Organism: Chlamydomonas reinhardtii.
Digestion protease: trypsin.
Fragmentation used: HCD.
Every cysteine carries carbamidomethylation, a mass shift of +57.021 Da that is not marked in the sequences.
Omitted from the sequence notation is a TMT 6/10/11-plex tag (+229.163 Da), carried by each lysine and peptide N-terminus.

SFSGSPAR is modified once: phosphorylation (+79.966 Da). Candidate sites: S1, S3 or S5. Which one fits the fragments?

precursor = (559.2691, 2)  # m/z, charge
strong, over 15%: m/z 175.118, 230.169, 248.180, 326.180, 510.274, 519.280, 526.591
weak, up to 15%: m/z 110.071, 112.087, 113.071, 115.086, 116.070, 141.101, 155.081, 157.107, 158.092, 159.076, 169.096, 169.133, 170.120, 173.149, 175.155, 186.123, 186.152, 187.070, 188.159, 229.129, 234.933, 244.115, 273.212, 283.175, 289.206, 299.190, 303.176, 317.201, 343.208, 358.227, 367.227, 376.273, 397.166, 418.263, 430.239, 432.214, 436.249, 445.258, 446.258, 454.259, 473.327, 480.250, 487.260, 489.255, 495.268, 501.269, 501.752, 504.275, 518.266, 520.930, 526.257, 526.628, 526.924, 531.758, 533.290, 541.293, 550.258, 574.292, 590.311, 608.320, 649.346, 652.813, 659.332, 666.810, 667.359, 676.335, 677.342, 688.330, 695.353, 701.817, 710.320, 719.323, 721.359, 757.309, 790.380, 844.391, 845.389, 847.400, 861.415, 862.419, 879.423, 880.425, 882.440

So it is S1: S[+79.9663]FSGSPAR. Modification at S1 explains b(1) at 397.166, y(6) at 574.292 and y(7) at 721.359; modification at S3 does not. Compatible with y(5) at 487.260, y(6) at 574.292 and y(7) at 721.359: S1. Not compatible: S5.

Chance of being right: 90%
Annotation:
* 112.09 = immonium R-NH3
* 157.11 = y(1)-H2O
* 158.09 = y(1)-NH3
* 175.12 = y(1)
* 229.13 = y(2)-NH3
* 230.17 = tag ion
* 326.18 = y(3)-NH3
* 343.21 = y(3)
* 397.17 = b(1)
* 430.24 = y(4)
* 446.26 = b(2)-H3PO4
* 487.26 = y(5)
* 510.27 = precursor-H3PO4++
* 533.29 = b(3)-H3PO4
* 550.26 = precursor-H2O++
* 574.29 = y(6)
* 590.31 = b(4)-H3PO4
* 677.34 = b(5)-H3PO4
* 721.36 = y(7)
* 757.31 = b(5)-H2O